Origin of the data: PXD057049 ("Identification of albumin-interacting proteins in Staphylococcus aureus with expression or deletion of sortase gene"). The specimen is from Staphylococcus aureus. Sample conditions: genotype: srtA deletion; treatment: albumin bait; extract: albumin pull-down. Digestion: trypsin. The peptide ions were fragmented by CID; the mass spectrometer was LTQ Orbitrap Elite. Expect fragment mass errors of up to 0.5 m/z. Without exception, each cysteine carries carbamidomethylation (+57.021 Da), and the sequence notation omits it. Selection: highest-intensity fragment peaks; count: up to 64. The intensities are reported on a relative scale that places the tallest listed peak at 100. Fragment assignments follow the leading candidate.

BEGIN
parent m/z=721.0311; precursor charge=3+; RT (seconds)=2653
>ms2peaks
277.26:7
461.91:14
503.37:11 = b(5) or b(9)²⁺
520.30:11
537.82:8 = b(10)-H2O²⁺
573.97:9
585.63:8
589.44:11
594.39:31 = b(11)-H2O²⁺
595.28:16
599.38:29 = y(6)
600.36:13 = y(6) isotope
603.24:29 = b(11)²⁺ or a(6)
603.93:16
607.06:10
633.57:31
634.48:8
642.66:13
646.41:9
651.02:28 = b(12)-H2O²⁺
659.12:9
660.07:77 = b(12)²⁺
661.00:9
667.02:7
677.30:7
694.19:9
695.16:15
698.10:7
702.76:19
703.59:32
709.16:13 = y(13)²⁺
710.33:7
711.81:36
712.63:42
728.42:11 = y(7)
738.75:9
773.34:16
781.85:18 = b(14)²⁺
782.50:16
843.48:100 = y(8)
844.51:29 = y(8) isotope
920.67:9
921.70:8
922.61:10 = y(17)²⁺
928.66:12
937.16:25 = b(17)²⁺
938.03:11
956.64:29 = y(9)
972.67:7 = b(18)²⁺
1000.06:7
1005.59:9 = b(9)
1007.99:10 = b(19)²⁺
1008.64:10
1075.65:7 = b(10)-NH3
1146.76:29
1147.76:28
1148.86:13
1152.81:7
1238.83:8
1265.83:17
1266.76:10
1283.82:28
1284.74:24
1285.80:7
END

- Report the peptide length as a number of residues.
  The peptide has 20 residues.

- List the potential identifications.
  1. SDDNAKNFISLLDEPNVAAK (near certain)

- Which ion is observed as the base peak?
  Ion: y(8). m/z: 843.48. Corresponds to the last 8 residues (DEPNVAAK), charge 1+.

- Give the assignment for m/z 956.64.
  Ion: y(9). m/z: 956.64. Corresponds to the last 9 residues (LDEPNVAAK), charge 1+.

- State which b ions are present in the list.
  b9, b12, b14, b17, b18 and b19.

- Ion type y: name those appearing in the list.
  y6, y7, y8, y9, y13 and y17.